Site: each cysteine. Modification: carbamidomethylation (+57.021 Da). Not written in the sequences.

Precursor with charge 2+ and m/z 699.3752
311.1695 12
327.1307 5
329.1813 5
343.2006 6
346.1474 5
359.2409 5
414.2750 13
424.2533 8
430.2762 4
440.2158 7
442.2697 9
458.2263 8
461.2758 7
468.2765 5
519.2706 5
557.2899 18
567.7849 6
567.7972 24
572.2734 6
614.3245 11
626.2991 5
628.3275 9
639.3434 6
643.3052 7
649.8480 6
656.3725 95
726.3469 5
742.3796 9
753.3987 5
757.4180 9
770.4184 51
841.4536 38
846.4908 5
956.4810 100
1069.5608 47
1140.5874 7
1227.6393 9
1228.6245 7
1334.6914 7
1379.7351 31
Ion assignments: 359.2409 (y3), 430.2762 (y4), 656.3725 (y6), 770.4184 (y7), 841.4536 (y8), 956.4810 (y9), 1069.5608 (y10), 1140.5874 (y11), 1227.6393 (y12), 614.3245 (y12++), 649.8480 (y13++), 329.1813 (b4), 442.2697 (b5), 557.2899 (b6), 628.3275 (b7), 742.3796 (b8), 639.3434 (y6-NH3), 753.3987 (y7-NH3), 311.1695 (b4-H2O), 424.2533 (b5-H2O), 414.2750 (a5), 343.2006 (int(ASAL))
Ranked matches:
#1 VASALDANPEALAR [almost certain]
Chemical formula: C59H100N18O21 | Calculated mass: 1396.7310 Da | Mass error: +3.4 ppm | Explained intensity: 76% | Backbone bonds with an ion: 10 of 13 | Neutral mass: 1396.736 Da | Specificity: one end was not made by the enzyme | Order not shown by the fragments: P9-E10, L12-R14

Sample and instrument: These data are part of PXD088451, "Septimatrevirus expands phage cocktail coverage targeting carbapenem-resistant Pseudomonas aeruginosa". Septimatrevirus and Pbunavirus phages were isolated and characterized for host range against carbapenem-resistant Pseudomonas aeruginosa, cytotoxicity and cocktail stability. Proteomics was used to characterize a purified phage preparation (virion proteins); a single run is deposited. For digestion, trypsin was used. Which instrument? timsTOF HT.